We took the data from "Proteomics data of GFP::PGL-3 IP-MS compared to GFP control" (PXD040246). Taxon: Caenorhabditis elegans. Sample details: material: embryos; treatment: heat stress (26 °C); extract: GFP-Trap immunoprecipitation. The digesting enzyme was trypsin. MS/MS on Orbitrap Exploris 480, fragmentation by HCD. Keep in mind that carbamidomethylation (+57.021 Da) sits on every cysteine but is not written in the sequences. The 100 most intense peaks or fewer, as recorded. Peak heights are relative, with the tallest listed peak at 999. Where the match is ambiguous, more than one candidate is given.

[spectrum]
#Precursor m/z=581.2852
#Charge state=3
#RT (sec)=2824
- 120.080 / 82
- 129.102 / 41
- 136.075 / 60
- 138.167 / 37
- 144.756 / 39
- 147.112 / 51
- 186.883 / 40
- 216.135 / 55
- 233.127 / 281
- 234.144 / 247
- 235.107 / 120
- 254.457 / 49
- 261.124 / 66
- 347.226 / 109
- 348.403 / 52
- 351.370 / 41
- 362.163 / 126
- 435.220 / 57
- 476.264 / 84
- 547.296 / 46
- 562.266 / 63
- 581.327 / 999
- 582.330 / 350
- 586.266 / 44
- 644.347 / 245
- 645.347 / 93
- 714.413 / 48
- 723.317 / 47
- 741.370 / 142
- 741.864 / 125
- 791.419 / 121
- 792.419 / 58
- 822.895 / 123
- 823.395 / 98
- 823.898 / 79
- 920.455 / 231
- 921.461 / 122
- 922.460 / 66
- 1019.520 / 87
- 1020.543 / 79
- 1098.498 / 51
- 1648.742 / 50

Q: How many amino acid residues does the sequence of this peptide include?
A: A total of 16 residues.

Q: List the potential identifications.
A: PYGGPNHVEFPAPFGR [firm]

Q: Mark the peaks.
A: 476.264 y4, 547.296 y5, 644.347 y6, 791.419 y7, 920.455 y8, 1019.520 y9, 741.370 y14^2, 822.895 y15^2, 261.124 b2, 586.266 b6, 723.317 b7, 362.163 b7^2, 1098.498 b10, 233.127 a2, 120.080 immonium F, 136.075 immonium Y, 645.347 y6 13C, 792.419 y7 13C, 823.395 y15^2 13C, 823.898 y15^2 13C2, 921.461 y8 13C, 922.460 y8 13C2

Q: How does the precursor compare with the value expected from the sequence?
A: Taking 581.2864 as the calculated m/z, the error equals -2.0 ppm.

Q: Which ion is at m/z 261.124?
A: The signal at m/z 261.124 is annotated b2: the first 2 residues (PY), charge 1+.